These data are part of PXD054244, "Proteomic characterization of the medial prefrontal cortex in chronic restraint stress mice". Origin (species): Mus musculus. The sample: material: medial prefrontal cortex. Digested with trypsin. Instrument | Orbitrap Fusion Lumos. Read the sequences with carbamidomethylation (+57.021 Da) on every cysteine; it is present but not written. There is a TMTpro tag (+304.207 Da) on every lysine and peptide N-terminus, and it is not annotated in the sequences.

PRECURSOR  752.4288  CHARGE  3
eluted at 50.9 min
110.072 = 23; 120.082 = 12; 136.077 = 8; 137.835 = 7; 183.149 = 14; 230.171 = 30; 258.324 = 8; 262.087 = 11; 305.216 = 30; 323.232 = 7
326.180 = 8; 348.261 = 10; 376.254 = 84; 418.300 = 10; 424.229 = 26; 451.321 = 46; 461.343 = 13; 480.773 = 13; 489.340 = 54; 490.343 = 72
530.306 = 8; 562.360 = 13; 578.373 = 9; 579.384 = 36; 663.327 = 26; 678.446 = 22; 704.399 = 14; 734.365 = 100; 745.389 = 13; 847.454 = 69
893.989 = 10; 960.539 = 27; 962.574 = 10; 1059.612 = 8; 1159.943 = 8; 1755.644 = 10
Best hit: DDGAAILVAVSNM[Oxidation]VQK [99%]
Calculated mass: 2254.2488 Da
Precursor mass error: +7.0 ppm
Matched intensity: 45%
Cleavages seen: 8 of 15
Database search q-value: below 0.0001
Protein: NADH-ubiquinone oxidoreductase 75 kDa subunit, mitochondrial (Ndufs1, Q91VD9)
Protein positions: 484-499
Species: Mus musculus
Neutral mass: 2254.265 Da
Identified fragments: 262.087 -> internal NM[Oxidation] | 305.216 -> tag ion | 451.321 -> y(1) | 562.360 -> y(2)-NH3 | 579.384 -> y(2) | 663.327 -> b(4) | 678.446 -> y(3) | 734.365 -> b(5) | 847.454 -> b(6) | 960.539 -> b(7) | 1059.612 -> b(8)